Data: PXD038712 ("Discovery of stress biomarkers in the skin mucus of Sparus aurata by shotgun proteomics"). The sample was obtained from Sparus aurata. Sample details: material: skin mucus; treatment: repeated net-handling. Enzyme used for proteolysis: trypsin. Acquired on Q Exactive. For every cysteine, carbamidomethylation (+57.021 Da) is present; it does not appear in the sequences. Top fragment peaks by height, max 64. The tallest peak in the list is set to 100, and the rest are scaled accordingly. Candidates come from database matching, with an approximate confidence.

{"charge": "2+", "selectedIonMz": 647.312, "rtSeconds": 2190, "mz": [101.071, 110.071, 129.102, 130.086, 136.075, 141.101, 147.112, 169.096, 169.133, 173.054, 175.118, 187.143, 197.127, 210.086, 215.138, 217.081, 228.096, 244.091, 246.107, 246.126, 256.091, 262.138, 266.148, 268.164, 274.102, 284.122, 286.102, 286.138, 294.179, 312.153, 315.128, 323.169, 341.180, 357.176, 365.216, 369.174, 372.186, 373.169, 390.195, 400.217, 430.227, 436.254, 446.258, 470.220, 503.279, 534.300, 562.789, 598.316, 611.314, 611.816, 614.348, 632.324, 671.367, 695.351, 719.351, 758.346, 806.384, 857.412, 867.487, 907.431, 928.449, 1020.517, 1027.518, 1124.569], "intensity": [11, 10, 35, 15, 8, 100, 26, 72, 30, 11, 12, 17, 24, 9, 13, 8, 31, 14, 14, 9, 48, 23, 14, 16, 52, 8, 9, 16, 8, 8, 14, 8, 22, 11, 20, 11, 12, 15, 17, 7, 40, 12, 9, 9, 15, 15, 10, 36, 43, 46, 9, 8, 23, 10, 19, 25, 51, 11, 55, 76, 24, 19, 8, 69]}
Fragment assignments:
ion	m/z
y1 +K	147.112
y2 +D	262.138
y3 +Q	390.195
y4 +I	503.279
y5 +E	632.324
y6 +S	719.351
y7 +S	806.384
y8 +T	907.431
y9 +L	1020.517
b2 +DG	173.054
b3 +T	274.102
y1-H2O	129.102
y1-NH3	130.086
y3-H2O	372.186
y3-NH3	373.169
b3-H2O	256.091
b4-H2O	369.174
b5-H2O	470.220
a3	246.107
int IQD	357.176
imm(Q)	101.071
Top candidate: DGTLTSSEIQDK - secure, 99%
Formula: C52H88N14O24 | Calculated mass: 1292.6096 Da | Share of listed intensity explained: 34% | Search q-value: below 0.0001 | Measured neutral mass: 1292.609 Da
Further peaks fit a co-eluting peptide: APPVAVCPAPADK, charge 2, m/z 646.84; its peaks: b2 169.096, b3 266.148, b4 365.216, y4 430.227, b5 436.254, y6 598.316, b7 695.351, y7 758.346, y8 857.412, y9 928.449, y10 1027.518, y11 1124.569